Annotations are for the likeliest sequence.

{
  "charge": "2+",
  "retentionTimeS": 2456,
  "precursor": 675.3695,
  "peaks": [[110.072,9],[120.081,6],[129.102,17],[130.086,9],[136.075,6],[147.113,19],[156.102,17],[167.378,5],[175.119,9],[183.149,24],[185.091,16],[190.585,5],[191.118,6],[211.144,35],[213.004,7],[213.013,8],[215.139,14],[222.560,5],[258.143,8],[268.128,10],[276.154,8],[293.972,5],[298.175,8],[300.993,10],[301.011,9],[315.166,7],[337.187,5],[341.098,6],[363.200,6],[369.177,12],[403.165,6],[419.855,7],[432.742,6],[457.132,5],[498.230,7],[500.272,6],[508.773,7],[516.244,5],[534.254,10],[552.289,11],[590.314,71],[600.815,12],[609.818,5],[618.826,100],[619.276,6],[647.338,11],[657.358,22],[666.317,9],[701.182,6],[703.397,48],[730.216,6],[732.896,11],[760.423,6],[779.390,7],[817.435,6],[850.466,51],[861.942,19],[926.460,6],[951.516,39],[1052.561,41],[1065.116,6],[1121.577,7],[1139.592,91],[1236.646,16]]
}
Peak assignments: [(147.113, "y1 +K"), (276.154, "y2 +E"), (590.314, "y5 +GGK(lac)"), (703.397, "y6 +I"), (850.466, "y7 +F"), (951.516, "y8 +T"), (1052.561, "y9 +T"), (1139.592, "y10 +S"), (1236.646, "y11 +P"), (618.826, "y11++"), (211.144, "b2 +LP"), (298.175, "b3 +S"), (500.272, "b5 +TT"), (647.338, "b6 +F"), (760.423, "b7 +I"), (129.102, "y1-H2O"), (130.086, "y1-NH3"), (258.143, "y2-H2O"), (1121.577, "y10-H2O"), (609.818, "y11-H2O++"), (183.149, "a2"), (185.091, "internal-PS"), (315.166, "internal-GGK(lac)"), (534.254, "internal-PSTTF"), (120.081, "F immonium")]
Match: LPSTTFIGGK(lac)EK [0.90]
Elemental formula: C61H100N14O20 | Calculated monoisotopic mass: 1348.7238 Da | Precursor neutral mass: 1348.724 Da

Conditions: Taxon: Frankliniella sp. BIOUG14947-G11. Recorded for this sample: material: whole insect; extract: anti-lactyllysine immunoaffinity enrichment. Peptides were generated by digestion with trypsin. MS2 spectra: HCD, acquired on Q Exactive HF.